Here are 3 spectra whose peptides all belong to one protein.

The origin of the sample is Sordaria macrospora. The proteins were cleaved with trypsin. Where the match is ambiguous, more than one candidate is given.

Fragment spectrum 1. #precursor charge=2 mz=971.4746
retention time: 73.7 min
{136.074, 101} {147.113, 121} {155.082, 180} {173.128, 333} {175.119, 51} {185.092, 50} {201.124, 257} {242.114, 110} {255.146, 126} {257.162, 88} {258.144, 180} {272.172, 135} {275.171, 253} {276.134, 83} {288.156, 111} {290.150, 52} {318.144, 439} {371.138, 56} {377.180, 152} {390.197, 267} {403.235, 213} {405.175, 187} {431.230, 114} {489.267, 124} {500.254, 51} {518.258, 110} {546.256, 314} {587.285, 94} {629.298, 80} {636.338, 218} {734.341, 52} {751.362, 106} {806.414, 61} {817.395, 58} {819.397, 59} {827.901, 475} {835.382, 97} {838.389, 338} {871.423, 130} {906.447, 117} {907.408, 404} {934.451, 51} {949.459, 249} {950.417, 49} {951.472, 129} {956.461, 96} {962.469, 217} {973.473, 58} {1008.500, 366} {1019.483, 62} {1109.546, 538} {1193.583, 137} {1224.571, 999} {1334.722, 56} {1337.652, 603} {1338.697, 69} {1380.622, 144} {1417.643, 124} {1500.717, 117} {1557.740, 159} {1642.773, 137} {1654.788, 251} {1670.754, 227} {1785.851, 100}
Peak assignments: imm(Y) at 136.074, y1+ at 147.113, internal-PG at 155.082, a2+ at 173.128, internal-SP at 185.092, b2+ at 201.124, internal-SPG at 242.114, y2-H2O+ at 257.162, y2-NH3+ at 258.144, y2+ at 275.171, b3+ at 288.156, internal-PGY at 318.144, y3+ at 390.197, internal-SPGY at 405.175, internal-PGYI at 431.230, y4+ at 489.267, internal-PGYID at 546.256, b6-H2O+ at 587.285, y5+ at 636.338, y6-NH3+ at 734.341, y6+ at 751.362, y15-NH3++ at 819.397, y15++ at 827.901, y7+ at 838.389, y16++ at 871.423, b9+ at 934.451, y8+ at 951.472, prec-H2O++ at 962.469, b10-H2O+ at 973.473, y9+ at 1008.500, y10+ at 1109.546, y11+ at 1224.571, y12+ at 1337.652, y13+ at 1500.717, y14+ at 1557.740, y15+ at 1654.788
Plausible peptides:
1. SISPGYIDTGLSDFVDQK (prob. 99%)

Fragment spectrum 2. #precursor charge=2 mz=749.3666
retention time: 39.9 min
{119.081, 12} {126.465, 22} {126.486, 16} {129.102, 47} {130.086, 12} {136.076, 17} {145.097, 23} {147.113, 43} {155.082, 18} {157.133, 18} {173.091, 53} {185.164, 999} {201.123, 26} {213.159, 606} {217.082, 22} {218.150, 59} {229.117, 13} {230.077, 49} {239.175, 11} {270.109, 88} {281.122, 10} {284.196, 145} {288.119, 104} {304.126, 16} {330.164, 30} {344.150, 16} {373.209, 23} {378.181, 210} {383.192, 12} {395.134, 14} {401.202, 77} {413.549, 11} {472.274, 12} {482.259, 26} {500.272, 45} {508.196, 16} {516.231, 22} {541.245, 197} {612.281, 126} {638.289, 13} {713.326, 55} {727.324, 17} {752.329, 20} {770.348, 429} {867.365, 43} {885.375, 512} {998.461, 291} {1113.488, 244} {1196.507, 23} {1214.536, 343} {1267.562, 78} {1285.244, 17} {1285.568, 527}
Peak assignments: y1-H2O+ at 129.102, y1-NH3+ at 130.086, imm(Y) at 136.076, internal-AT-CO at 145.097, y1+ at 147.113, internal-AT-H2O at 155.082, internal-AT at 173.091, a2+ at 185.164, y2-NH3+ at 201.123, b2+ at 213.159, internal-TD at 217.082, y2+ at 218.150, internal-DL at 229.117, internal-ATD-H2O at 270.109, b3+ at 284.196, internal-ATD at 288.119, internal-TDL at 330.164, y3+ at 378.181, internal-IATD at 401.202, a5+ at 472.274, b5-H2O+ at 482.259, b5+ at 500.272, y4+ at 541.245, y5+ at 612.281, y6+ at 713.326, y7+ at 770.348, y8-H2O+ at 867.365, y8+ at 885.375, y9+ at 998.461, y10+ at 1113.488, y11+ at 1214.536, y12-H2O+ at 1267.562, y12+ at 1285.568
Plausible peptides:
1. VIATDLN[+0.9840]GTAYC[+57.0215]AK (prob. 99%)

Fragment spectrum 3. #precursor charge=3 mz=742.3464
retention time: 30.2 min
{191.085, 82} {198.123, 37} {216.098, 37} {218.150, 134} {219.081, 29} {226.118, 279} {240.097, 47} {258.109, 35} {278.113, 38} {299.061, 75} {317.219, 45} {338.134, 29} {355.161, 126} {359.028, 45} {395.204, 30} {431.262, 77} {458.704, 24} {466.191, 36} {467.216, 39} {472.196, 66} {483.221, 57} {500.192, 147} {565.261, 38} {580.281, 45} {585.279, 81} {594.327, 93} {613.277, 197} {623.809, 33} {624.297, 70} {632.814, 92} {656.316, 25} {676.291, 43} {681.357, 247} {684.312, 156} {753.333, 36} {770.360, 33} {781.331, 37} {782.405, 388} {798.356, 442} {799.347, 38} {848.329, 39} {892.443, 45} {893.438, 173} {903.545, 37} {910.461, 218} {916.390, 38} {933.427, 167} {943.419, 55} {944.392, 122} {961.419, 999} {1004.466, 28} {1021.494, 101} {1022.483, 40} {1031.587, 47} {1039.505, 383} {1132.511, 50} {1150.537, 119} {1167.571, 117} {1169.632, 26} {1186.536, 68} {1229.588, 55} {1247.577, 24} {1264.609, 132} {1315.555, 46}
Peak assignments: a2+ at 191.085, internal-PQ-CO at 198.123, y2+ at 218.150, b2+ at 219.081, internal-PQ at 226.118, internal-QE-H2O at 240.097, internal-QE at 258.109, a3+ at 278.113, y3+ at 317.219, internal-PQE at 355.161, internal-SGHI at 395.204, y4+ at 431.262, internal-TSYN at 466.191, a5+ at 472.196, internal-PQEQ at 483.221, b5+ at 500.192, a6+ at 585.279, y5+ at 594.327, b6+ at 613.277, y11-H2O++ at 623.809, y11-NH3++ at 624.297, y11++ at 632.814, a7+ at 656.316, y6+ at 681.357, b7+ at 684.312, a8+ at 770.360, b8-NH3+ at 781.331, y7+ at 782.405, b8+ at 798.356, y8-H2O+ at 892.443, y8-NH3+ at 893.438, y8+ at 910.461, a9+ at 933.427, b9-H2O+ at 943.419, b9-NH3+ at 944.392, b9+ at 961.419, y9-H2O+ at 1021.494, y9-NH3+ at 1022.483, y9+ at 1039.505, y10-NH3+ at 1150.537, y10+ at 1167.571, b11+ at 1186.536, y11-NH3+ at 1247.577, y11+ at 1264.609
Plausible peptides:
1. SMSGHIANYPQEQTSYNVAK (prob. 99%)

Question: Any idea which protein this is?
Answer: L-xylulose reductase (SMACR_05842, A0A8S8ZL83).

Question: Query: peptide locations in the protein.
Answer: VIATDLNGTAYCAK (131-144), SMSGHIANYPQEQTSYNVAK (163-182), SISPGYIDTGLSDFVDQK (204-221).

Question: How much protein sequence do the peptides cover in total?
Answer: covered=52; length=270 residues; coverage=19%